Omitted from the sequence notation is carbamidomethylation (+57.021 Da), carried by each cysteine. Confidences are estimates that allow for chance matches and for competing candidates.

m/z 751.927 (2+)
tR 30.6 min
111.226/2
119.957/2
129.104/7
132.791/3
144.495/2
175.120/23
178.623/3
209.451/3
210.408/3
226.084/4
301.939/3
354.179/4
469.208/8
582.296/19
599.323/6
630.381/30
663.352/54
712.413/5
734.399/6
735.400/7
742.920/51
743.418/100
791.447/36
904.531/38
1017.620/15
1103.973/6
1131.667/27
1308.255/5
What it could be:
1. QDKNLIKPLYDR - 99%
Mods: none | Chemical formula: C67H111N19O20 | Intensity explained: 89% | Protein's organism: Homo sapiens
Ions assigned:
p-NH3 2+ 743.418
y5 663.352
p-H2O 2+ 742.920
y7 904.531
y6 791.447
y10 2+ 630.381
y9 1131.667
y1 175.120
b5-NH3 582.296
y8 1017.620
b4-NH3 469.208
b5 599.323
b6 712.413
b2-H2O 226.084
b3-H2O 354.179

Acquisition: Sample organism: Homo sapiens. Digestion enzyme: trypsin. Tandem mass spectra were obtained by HCD.